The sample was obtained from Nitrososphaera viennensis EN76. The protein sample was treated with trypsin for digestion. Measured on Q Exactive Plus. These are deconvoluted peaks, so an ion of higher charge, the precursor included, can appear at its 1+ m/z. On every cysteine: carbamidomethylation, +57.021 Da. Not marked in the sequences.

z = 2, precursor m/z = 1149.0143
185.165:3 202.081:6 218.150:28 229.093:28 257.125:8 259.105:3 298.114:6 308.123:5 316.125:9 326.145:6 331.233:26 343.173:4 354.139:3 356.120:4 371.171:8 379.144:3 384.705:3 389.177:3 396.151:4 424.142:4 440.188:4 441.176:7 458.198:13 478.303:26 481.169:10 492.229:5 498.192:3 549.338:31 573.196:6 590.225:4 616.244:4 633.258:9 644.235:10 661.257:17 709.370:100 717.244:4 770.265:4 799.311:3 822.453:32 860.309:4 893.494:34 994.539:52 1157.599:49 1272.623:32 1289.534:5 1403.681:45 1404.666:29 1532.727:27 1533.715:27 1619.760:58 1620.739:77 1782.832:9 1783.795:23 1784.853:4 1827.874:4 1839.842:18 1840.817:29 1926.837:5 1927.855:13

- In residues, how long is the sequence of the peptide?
  21 residues.

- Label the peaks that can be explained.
  709.370: y6, 1619.760: y14, 994.539: y9, 1157.599: y10, 1403.681: y12, 893.494: y8, 822.453: y7, 1272.623: y11, 549.338: y5, 229.093: internal NN, 218.150: y2, 1532.727: y13, 478.303: y4, 331.233: y3, 1839.842: y16, 661.257: b7-NH3, 458.198: b5, 1782.832: y15, 316.125: internal NNS, 257.125: b3, 371.171: b4, 441.176: b5-NH3, 202.081: internal NS, 298.114: internal NNS-H2O, 492.229: internal ICAF, 1926.837: y17, 308.123: internal SGY, 343.173: a4, 440.188: b5-H2O, 259.105: internal NSG, 379.144: internal CAF, 354.139: b4-NH3, 498.192: b6-NH3

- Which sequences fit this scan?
  AANNSGYSEMDYTAICAFLAK
Certainty: secure, 99%

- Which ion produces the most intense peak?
  The peak at m/z 709.370 is the ion y6, which here means the last 6 residues (CAFLAK), charge 1+.

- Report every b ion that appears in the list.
  b3, b4 and b5.